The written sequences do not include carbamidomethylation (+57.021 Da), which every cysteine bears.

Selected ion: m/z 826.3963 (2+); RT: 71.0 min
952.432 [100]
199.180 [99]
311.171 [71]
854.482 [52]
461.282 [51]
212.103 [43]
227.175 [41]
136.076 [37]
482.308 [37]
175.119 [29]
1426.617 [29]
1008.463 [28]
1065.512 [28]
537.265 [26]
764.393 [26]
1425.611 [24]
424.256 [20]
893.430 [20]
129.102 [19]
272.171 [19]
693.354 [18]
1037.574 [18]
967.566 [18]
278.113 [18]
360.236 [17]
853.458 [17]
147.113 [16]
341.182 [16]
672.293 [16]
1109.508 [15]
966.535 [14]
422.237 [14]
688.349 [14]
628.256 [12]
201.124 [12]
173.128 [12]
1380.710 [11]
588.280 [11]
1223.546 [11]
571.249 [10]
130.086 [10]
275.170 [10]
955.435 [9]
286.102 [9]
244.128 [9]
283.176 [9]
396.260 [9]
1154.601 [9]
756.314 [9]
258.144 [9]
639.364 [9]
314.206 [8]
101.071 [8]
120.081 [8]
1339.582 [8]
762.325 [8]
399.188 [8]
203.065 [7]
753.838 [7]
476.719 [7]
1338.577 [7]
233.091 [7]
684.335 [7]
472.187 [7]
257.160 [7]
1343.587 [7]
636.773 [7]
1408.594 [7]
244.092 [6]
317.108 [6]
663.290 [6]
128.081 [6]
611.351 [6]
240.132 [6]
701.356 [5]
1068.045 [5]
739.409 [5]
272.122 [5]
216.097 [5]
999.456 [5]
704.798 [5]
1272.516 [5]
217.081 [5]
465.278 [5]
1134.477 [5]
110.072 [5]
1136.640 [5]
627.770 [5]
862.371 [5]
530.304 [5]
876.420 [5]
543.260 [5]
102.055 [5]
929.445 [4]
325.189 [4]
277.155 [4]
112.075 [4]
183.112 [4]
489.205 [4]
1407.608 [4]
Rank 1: LLSDNTDEAK[Formyl]DFQK [0.90]
Calculated mass: 1650.7737 Da
Error: +2.6 ppm
Matched intensity: 33%
Backbone bonds with an ion: 12 of 13
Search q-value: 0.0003
Source protein: Tetraspanin-8 (Tspan8, Q8R3G9)
Position in protein: 127-140
Observed mass: 1650.778 Da
Stretches of unproven order: none
Assignments: 199.180 is a2, 227.175 is b2, 1426.617 is y12 13C, 1008.463 is y8, 537.265 is y4, 764.393 is y6, 1425.611 is y12, 893.430 is y7, 129.102 is y1-H2O, 693.354 is y5, 147.113 is y1, 1109.508 is y9, 422.237 is y3, 1223.546 is y10, 130.086 is y1-NH3, 275.170 is y2, 258.144 is y2-NH3, 314.206 is b3, 101.071 is Imm-Q, 120.081 is Imm-F, 1339.582 is y11 13C, 1338.577 is y11, 257.160 is y2-H2O, 1408.594 is y12-NH3, 317.108 is internal SDN, 704.798 is y12-NH3(2+), 102.055 is Imm-E, 1407.608 is y12-H2O

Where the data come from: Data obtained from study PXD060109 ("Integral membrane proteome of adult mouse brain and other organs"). The sample was prepared from Mus musculus. Sample details: genotype: wild type; material: intestine; extract: integral membrane fraction (carbonate-extracted); time: adult. The sample was digested using trypsin.